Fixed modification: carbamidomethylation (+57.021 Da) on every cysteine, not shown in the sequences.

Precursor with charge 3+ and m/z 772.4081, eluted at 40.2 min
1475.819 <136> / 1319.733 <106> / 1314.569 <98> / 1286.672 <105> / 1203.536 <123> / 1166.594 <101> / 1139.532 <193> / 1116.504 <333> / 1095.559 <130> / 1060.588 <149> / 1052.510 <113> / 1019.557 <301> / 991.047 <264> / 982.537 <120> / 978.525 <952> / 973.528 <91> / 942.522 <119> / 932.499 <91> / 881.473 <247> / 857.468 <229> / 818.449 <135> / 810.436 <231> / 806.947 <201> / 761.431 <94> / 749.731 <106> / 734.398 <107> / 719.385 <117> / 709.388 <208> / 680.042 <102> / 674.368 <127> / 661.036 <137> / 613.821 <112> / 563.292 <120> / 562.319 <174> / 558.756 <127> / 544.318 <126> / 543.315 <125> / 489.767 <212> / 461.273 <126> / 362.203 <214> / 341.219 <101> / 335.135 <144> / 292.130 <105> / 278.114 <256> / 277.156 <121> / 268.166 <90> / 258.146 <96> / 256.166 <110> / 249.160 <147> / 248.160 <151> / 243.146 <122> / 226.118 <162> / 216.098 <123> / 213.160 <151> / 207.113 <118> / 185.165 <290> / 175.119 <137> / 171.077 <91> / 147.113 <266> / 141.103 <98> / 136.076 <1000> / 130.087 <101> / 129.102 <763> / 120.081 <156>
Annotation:
- Imm-F, 120.081
- y1-H2O, 129.102
- y1-NH3, 130.087
- Imm-Y, 136.076
- y1, 147.113
- NT internal, 216.098
- NK internal, 243.146
- y2, 248.160
- GVV internal, 256.166
- PGL internal, 268.166
- b2, 278.114
- b3, 335.135
- y3, 362.203
- y4, 461.273
- y9^2, 489.767
- y5, 562.319
- PGLTHG internal, 563.292
- y19^3, 661.036
- y20^3, 680.042
- y6, 709.388
- y21^3, 734.398
- y15^2, 806.947
- y7, 810.436
- y16^2, 857.468
- y8, 881.473
- y18^2, 942.522
- y9, 978.525
- y19-NH3^2, 982.537
- y19^2, 991.047
- y20^2, 1019.557
- b11, 1095.559
- y12, 1319.733
- y14, 1475.819
ID: (+43.01)-AYGPGLTHGVVNKPATFTVNTK
Confidence: secure
Modified residues: carbamylation on the N-terminus
Elemental formula: C104H163N29O31
Calculated mass: 2314.2070 Da
Precursor mass error: -1.9 ppm
Share of listed intensity explained: 65%
Bond coverage: 18 of 21

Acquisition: Origin (species): Homo sapiens. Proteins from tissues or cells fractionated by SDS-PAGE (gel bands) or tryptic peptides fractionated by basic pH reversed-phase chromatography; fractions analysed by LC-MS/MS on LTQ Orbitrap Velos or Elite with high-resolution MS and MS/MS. Recorded for this sample: clinical group: histologically normal; time: adult; material: natural killer cells; extract: basic reversed-phase peptide fractionation; method: basic reversed-phase fractionation, LTQ Orbitrap Elite; fraction: 01. Note that fragmentation was by HCD.